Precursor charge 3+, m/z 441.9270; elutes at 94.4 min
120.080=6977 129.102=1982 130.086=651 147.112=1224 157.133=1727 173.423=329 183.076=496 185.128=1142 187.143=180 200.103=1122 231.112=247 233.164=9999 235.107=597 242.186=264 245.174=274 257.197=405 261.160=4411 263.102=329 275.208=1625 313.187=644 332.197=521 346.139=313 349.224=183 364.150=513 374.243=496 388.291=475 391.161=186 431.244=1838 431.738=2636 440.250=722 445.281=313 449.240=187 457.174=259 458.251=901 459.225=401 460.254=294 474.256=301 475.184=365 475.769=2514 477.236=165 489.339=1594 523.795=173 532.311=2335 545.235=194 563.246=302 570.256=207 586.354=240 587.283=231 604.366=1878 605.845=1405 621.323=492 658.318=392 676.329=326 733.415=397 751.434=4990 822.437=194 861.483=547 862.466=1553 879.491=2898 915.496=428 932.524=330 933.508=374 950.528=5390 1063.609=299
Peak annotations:
147.112: y1 +K
275.208: y2 +K
388.291: y3 +I
489.339: y4 +T
245.174: y4^2
604.366: y5 +D
751.434: y6 +F
879.491: y7 +Q
440.250: y7^2
950.528: y8 +A
475.769: y8^2
1063.609: y9 +L
532.311: y9^2
605.845: y10^2 +F
261.160: b2 +IF
374.243: b3 +L
445.281: b4 +A
129.102: y1-H2O
130.086: y1-NH3
257.197: y2-H2O
586.354: y5-H2O
861.483: y7-H2O
862.466: y7-NH3
431.244: y7-H2O^2
431.738: y7-NH3^2
932.524: y8-H2O
933.508: y8-NH3
523.795: y9-NH3^2
233.164: a2
157.133: int LA-CO
185.128: int LA
200.103: int AQ
235.107: int FD-CO
242.186: int IK
263.102: int FD
313.187: int LAQ
332.197: int FLA
346.139: int FDT-H2O
364.150: int FDT
391.161: int QFD
460.254: int FLAQ
477.236: int FDTI
120.080: Imm-F
Candidate sequences: {"IFLAQFDTIKK": 0.99}
PTMs: none | Precursor error: -0.5 ppm | Bonds covered: 10 of 10 | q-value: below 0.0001 | Precursor neutral mass: 1322.759 Da

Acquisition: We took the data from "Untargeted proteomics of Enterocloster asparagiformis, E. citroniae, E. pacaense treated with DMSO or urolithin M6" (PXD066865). Experimental condition: material: cell lysate; treatment: vehicle (DMSO); time: 4 h. Protein digestion was performed with trypsin. MS instrument: Orbitrap Fusion.